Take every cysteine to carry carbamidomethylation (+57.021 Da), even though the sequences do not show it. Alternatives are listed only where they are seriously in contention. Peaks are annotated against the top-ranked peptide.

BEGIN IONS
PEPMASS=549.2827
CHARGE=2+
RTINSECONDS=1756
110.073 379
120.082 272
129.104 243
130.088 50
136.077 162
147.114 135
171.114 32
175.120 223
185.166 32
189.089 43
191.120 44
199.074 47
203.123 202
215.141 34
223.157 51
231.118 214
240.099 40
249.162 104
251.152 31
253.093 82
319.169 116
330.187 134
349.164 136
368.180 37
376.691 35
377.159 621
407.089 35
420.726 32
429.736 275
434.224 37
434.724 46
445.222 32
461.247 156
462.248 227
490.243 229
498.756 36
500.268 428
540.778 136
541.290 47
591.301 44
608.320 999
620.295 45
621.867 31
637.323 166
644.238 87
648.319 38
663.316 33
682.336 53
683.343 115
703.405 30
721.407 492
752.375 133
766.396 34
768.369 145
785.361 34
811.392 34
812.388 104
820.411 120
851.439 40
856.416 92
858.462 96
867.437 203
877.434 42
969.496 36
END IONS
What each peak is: 110.07 = immonium H | 120.08 = immonium F | 175.12 = y1 | 223.16 = int HI-28 | 240.10 = b2 | 251.15 = int HI | 349.16 = a3 | 377.16 = b3 | 420.73 = y7-18^2 | 429.74 = y7^2 | 461.25 = y4 | 462.25 = a4 | 490.24 = b4 | 608.32 = y5 | 721.41 = y6 | 858.46 = y7 | 969.50 = y8-17
Shortlist:
#1 [Gln->pyro-Glu]-QQHIFNTAR: confident
Share of listed intensity explained: 51%
Bonds covered: 5 of 8
Organism: Homo sapiens
Observed mass: 1096.551 Da
Order taken from the database: Q1-Q2, N6-A8

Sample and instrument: Source organism: Homo sapiens. The protease here was trypsin. The method of fragmentation was HCD.